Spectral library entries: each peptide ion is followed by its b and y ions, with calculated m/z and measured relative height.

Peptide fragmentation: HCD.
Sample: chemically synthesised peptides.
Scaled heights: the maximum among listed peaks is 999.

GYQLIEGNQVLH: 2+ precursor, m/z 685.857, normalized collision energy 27
156.077	699	y1
221.092	233	b2
269.161	200	y2
349.151	999	b3
368.229	133	y3
462.235	500	b4
496.288	67	y4
575.319	133	b5
575.814	33	y10++
610.331	67	y5
667.352	599	y6
704.361	67	b6
796.395	966	y7
909.479	733	y8
1022.563	433	y9
1215.637	100	b11

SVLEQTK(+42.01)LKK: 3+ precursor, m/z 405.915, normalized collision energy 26
147.113	100	y1
187.108	180	b2
275.208	40	y2
388.292	30	y3
394.255	80	y6++
458.777	170	y7++
515.319	999	y8++
558.397	40	y4
564.853	40	y9++
659.445	100	y5
787.504	190	y6
916.546	70	y7

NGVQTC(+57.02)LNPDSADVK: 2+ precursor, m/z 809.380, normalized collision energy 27
147.113	90	y1
172.072	360	b2
246.181	140	y2
271.140	809	b3
361.208	80	y3
399.199	130	b4
432.245	70	y4
500.246	90	b5
519.277	170	y5
610.285	10	y11++
634.304	60	y6
660.277	30	b6
674.314	110	y12++
723.848	40	y13++
731.357	999	y7
773.361	60	b7
845.400	519	y8
887.404	80	b8
958.484	360	y9
1118.515	490	y10
1219.562	809	y11
1347.621	500	y12
1372.580	10	b13
1446.689	10	y13

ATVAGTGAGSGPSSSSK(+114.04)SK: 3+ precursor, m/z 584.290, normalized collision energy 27
147.113	20	y1
173.092	210	b2
234.145	60	y2
272.160	110	b3
343.198	120	b4
369.193	10	y6++
400.219	10	b5
461.235	220	y8++
476.283	40	y3
489.746	130	y9++
501.267	10	b6
533.262	60	y10++
561.773	110	y11++
563.315	110	y4
597.291	90	y12++
625.802	240	y13++
650.347	180	y5
676.326	220	y14++
704.837	859	y15++
737.379	180	y6
740.355	999	y16++
789.890	460	y17++
824.411	110	y7
830.400	20	b11
840.413	10	y18++
921.464	250	y8
978.485	220	y9
1065.517	100	y10
1122.539	180	y11
1193.576	20	y12
1250.597	30	y13

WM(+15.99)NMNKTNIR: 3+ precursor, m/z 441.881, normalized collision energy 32
175.119	616	y1
288.203	137	y2
316.198	68	y5++
334.122	55	b2
373.219	96	y6++
402.246	438	y3
438.740	110	y7++
495.761	164	y8++
503.294	999	y4
569.279	329	y9++
631.389	233	y5
745.432	315	y6
876.472	137	y7